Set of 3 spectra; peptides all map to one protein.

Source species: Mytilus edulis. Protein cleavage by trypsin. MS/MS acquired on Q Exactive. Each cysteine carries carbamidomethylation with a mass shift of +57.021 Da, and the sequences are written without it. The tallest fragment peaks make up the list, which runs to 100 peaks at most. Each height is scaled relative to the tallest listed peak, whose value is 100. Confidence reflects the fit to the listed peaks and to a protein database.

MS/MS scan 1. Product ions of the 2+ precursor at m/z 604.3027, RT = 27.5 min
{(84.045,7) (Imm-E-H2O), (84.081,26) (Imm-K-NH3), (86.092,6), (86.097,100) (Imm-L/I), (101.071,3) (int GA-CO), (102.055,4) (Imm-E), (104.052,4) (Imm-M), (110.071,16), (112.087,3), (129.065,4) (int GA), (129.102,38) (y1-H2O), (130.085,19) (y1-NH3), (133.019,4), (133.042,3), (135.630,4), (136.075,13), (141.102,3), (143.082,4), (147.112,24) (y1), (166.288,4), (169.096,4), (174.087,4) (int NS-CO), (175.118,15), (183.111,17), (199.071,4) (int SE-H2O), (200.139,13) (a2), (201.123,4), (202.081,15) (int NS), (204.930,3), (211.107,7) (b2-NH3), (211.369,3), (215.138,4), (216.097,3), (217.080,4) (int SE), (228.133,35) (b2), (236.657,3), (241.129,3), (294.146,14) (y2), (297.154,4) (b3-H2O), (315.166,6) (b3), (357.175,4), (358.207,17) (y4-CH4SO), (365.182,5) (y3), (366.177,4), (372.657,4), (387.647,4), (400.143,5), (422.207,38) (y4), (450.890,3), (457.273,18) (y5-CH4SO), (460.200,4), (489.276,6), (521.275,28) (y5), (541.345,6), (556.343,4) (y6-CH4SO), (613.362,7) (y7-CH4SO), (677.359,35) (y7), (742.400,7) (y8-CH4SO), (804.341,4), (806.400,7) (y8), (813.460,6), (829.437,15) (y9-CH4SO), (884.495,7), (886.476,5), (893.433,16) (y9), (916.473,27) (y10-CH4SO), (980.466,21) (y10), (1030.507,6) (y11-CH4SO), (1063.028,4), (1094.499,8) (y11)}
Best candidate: INSSEGVVGAM[+15.9949]K - firm

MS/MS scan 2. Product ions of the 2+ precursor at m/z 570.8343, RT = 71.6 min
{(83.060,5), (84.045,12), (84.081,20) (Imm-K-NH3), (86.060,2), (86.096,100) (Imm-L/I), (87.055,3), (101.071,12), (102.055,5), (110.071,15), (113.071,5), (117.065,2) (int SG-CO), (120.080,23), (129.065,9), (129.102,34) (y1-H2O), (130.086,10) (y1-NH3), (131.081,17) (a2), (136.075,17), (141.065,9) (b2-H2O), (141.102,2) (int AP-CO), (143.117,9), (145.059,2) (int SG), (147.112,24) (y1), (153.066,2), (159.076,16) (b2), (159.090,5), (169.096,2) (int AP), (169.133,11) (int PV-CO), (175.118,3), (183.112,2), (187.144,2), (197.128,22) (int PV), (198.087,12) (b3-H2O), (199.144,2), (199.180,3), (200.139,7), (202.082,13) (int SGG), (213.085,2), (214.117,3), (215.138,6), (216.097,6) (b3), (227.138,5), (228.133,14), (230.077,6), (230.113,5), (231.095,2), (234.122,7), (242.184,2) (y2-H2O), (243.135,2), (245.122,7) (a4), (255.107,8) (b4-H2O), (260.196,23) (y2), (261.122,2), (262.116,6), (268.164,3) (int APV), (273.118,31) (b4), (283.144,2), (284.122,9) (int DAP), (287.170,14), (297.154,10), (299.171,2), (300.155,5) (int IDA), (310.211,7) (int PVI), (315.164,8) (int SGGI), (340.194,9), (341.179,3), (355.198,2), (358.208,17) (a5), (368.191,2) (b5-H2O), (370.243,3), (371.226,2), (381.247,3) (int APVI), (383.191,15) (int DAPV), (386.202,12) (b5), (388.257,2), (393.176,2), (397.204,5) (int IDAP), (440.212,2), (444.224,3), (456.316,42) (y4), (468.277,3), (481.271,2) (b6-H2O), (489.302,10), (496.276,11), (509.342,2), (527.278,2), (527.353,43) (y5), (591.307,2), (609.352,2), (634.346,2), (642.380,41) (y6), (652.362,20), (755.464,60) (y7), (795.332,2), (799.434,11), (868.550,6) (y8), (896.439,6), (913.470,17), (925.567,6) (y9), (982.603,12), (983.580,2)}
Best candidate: ASGGIIDAPVIK - firm
Likely interfering peptide: AGVNFYTQLK [z=2] - 129.065 is b2, 228.133 is b3, 388.257 is y3, 489.302 is y4, 652.362 is y5, 799.434 is y6, 913.470 is y7

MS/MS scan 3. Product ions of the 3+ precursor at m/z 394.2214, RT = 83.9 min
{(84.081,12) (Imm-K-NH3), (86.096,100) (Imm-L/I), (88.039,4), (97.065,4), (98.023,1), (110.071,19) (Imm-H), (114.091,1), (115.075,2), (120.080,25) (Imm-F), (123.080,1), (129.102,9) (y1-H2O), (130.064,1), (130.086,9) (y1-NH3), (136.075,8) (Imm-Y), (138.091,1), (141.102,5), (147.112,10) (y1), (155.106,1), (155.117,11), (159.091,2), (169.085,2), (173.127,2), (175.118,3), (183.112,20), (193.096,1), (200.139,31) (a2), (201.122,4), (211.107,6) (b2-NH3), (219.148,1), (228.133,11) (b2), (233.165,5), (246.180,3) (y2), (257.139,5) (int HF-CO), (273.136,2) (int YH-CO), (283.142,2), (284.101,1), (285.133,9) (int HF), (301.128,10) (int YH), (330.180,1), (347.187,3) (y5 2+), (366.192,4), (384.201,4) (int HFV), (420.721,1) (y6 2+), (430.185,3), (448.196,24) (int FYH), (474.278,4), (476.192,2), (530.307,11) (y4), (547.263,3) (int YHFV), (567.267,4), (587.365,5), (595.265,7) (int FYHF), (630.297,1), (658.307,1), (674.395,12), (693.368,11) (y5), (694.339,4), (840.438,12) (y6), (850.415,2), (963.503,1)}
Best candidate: LNIFYHFVK - firm

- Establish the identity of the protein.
  Eukaryotic translation initiation factor 5 (MEDL_11671, A0A8S3QMP5).

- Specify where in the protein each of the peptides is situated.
  ASGGIIDAPVIK (196-207), LNIFYHFVK (254-262), INSSEGVVGAMK (265-276).

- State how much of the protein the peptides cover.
  33 of 440 residues, which is 8%.